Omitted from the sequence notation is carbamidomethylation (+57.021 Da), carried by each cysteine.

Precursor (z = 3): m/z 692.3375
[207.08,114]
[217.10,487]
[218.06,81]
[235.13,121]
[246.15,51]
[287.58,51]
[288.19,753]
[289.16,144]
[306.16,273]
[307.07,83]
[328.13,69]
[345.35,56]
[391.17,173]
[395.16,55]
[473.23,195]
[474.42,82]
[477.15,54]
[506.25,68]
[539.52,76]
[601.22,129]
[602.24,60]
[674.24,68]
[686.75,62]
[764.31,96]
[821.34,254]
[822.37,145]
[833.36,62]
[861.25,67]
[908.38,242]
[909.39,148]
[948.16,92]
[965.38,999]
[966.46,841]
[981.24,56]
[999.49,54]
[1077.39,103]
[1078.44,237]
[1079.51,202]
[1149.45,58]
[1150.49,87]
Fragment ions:
395.16	y3 +GYR
1077.39	y9
506.25	y4-H2O
833.36	a7
965.38	y16-H2O++ or y16-NH3++
Match: QGYRENLHPDDLIEGYR - toss-up, 60%
Observed mass: 2073.991 Da

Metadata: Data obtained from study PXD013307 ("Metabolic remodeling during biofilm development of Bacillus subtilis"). Origin (species): Bacillus subtilis subsp. subtilis NCIB 3610 = ATCC 6051 = DSM 10. Recorded for this sample: strain: NCIB 3610; material: pellicle biofilm cells; time: 28 h. Digestion of the proteins employed trypsin. The fragmentation method was HCD. The fragment scans are low resolution (about ±0.5 m/z).